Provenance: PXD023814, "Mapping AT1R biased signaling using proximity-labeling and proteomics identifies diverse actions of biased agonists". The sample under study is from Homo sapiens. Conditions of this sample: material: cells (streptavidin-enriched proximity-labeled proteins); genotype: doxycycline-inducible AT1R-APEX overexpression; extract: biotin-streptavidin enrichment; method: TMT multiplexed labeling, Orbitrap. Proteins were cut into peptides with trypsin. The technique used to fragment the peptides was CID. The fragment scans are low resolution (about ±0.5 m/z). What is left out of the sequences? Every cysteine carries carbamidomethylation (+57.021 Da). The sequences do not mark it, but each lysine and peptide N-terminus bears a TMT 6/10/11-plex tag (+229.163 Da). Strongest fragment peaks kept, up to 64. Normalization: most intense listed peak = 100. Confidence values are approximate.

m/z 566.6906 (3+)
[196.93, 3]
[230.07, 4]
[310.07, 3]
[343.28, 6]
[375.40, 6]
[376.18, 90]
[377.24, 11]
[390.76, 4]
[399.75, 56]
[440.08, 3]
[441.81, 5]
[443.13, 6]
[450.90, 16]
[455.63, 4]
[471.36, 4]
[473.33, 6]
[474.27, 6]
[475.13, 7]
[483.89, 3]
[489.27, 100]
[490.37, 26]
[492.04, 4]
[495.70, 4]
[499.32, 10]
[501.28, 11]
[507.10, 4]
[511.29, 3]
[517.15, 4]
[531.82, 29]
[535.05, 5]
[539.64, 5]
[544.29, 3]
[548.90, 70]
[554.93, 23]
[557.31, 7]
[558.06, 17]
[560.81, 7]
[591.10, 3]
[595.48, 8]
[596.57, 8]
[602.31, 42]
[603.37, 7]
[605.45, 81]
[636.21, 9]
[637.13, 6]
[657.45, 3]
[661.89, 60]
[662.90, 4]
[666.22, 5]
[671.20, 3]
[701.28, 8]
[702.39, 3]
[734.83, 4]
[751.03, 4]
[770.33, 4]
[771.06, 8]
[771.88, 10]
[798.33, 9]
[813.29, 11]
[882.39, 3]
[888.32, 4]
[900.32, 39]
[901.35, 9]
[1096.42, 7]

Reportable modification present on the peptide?
None.

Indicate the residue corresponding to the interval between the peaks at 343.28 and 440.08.
A residue mass of 97.05, that of proline (P), matches the observed gap of 96.80.

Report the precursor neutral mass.
The value is 1697.050 Da, the product of (m/z − 1.00728) and 3.

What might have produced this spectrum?
LPPEFSPVIIK
Probability correct: 0.99

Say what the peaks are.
{"343.28": "b1", "376.18": "y1", "377.24": "y1 13C", "399.75": "y5^2", "440.08": "b2", "443.13": "y6^2", "450.90": "b6^2", "489.27": "y2", "490.37": "y2 13C", "499.32": "b7^2", "548.90": "b8^2", "602.31": "y3", "603.37": "y3 13C", "605.45": "b9^2", "661.89": "b10^2", "666.22": "b4", "701.28": "y4", "702.39": "y4 13C", "798.33": "y5", "813.29": "b5", "900.32": "b6", "901.35": "b6 13C", "1096.42": "b8"}

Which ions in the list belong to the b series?
b1, b2, b4, b5, b6, b7, b8, b9 and b10.

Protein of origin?
Constitutive coactivator of PPAR-gamma-like protein 1 (FAM120A, Q9NZB2), residues 633 to 643.

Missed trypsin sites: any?
None present.